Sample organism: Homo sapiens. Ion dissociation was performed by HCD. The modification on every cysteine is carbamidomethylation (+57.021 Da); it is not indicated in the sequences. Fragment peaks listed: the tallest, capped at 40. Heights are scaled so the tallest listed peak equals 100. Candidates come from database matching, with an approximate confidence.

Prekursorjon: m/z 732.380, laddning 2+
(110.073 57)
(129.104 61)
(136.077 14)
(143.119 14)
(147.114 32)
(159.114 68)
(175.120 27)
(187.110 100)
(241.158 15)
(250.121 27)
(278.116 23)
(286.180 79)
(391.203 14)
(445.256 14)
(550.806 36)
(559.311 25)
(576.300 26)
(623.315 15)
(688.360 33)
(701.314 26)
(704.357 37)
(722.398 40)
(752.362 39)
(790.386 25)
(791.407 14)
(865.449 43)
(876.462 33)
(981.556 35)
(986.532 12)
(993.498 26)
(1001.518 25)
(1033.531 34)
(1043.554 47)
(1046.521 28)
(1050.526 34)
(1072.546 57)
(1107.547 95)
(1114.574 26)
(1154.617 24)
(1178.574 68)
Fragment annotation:
- 147.11: y1
- 623.32: y5
- 752.36: y6
- 865.45: y7
- 993.50: y9
- 1050.53: y10
- 1107.55: y11
- 1178.57: y12
- 187.11: b2
- 286.18: b3
- 129.10: y1-H2O
- 559.31: y5-CH4SO
- 688.36: y6-CH4SO
- 986.53: y10-CH4SO
- 1043.55: y11-CH4SO
- 159.11: a2
Potential peptides:
1) SVVAGGGAIEM(+15.99)ELSK [99%]
Modifications: oxidation on M11; Elemental formula: C61H106N16O23S; Share of listed intensity explained: 54%; Cleavages seen: 9 of 14; Protein match: T-complex protein 1 subunit eta (CCT7, Q99832); Position in protein: 404-418; Observed mass: 1462.745 Da